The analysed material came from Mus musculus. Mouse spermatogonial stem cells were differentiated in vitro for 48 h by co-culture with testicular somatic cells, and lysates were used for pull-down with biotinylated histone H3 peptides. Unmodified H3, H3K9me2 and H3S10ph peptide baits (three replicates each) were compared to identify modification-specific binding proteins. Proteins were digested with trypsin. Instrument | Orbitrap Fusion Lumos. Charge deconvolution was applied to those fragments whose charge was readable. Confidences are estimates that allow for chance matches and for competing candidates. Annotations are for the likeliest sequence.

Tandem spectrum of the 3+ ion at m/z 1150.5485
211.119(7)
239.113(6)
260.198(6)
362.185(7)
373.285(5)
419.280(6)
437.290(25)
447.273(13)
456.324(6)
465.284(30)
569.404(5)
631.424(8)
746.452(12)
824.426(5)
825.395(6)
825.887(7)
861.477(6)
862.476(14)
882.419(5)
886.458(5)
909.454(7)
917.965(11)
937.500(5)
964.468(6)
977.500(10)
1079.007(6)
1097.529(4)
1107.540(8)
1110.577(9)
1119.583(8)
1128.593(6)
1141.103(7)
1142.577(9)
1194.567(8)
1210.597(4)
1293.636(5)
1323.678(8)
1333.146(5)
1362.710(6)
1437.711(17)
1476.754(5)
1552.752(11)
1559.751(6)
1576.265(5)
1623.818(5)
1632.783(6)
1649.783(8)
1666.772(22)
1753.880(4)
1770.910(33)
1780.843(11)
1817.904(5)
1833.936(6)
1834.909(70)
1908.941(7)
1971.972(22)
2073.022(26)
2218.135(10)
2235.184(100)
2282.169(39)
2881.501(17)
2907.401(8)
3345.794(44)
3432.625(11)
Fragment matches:
  1107.540 y(11)
  1194.567 y(12) +S
  1293.636 y(13) +V
  1559.751 y(15) +HE
  1333.146 y(24)^2+
  2907.401 y(26) +NQ
  1632.783 y(29)^2+ +DIE
  1079.007 b(17)^2+
Best hit: (cam)-KDIENQYETQITQIEHEVSSSGQEVQSSAK (outside chance)
Neutral mass: 3448.624 Da